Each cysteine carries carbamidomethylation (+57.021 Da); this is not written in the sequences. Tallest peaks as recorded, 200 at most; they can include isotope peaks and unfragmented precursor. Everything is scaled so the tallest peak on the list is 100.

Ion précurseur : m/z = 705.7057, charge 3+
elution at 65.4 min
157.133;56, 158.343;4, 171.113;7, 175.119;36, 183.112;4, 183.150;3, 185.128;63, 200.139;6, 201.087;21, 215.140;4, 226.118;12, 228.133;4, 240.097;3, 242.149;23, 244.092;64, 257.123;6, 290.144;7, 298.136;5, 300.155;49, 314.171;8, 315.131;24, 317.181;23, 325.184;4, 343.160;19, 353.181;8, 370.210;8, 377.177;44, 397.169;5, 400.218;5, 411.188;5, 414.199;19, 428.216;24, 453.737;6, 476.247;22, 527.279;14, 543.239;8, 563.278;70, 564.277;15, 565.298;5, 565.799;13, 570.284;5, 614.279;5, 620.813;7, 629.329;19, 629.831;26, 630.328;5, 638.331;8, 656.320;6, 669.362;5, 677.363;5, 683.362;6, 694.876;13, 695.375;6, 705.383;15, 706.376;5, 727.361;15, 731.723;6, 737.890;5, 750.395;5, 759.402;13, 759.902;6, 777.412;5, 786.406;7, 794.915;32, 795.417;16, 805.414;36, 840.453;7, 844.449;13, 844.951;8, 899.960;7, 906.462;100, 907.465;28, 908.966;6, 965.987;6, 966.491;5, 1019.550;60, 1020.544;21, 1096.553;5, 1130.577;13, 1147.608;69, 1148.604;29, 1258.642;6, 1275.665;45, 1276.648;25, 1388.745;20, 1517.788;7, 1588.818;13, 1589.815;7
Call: LADQVAEIQQLTK[GG]SVSDR
Est. probability: 0.99
Elemental formula: C88H151N27O33; Monoisotopic mass: 2114.0968 Da; Error: -0.7 ppm; Intensity explained: 86%; Protein's organism: Mus musculus; Stretches of unproven order: L1-A2
Annotation:
a2: 157.133
internal VA: 171.113
y1: 175.119
b2: 185.128
internal QV-CO: 200.139
internal AE: 201.087
internal LT: 215.140
internal QV: 228.133
internal IQ: 242.149
internal DQ: 244.092
internal QQ: 257.123
y2: 290.144
b3: 300.155
internal AEI: 314.171
internal ADQ: 315.131
internal DQV: 343.160
internal IQQ: 370.210
y3: 377.177
a4: 400.218
b4-NH3: 411.188
internal ADQV: 414.199
b4: 428.216
y7 2+: 453.737
y4: 476.247
b5: 527.279
y5: 563.278
y5 M+1: 564.277
y9-H2O 2+: 565.298
y9-NH3 2+: 565.799
y10-H2O 2+: 629.329
y10-NH3 2+: 629.831
y10-NH3 2+ M+1: 630.328
y10 2+: 638.331
y11 2+: 694.876
y11 2+ M+1: 695.375
b7: 727.361
y12-H2O 2+: 750.395
y12 2+: 759.402
y12 2+ M+1: 759.902
y13-NH3 2+: 786.406
y13 2+: 794.915
y13 2+ M+1: 795.417
y6: 805.414
b8: 840.453
y14 2+: 844.449
y14 2+ M+1: 844.951
y15-NH3 2+: 899.960
y7: 906.462
y7 M+1: 907.465
y16 2+: 965.987
y16 2+ M+1: 966.491
y8: 1019.550
b10: 1096.553
y9-NH3: 1130.577
y9: 1147.608
y9 M+1: 1148.604
y10-NH3: 1258.642
y10: 1275.665
y11: 1388.745
y12: 1517.788
y13: 1588.818
y13 M+1: 1589.815

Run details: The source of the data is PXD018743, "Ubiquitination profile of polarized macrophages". The biological source of the sample is Mus musculus. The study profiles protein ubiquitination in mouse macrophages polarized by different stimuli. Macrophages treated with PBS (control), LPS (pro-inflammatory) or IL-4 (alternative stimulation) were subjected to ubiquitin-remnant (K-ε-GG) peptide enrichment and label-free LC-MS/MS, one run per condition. Protease: trypsin. Peptides were fragmented with HCD and the spectra were recorded on Q Exactive.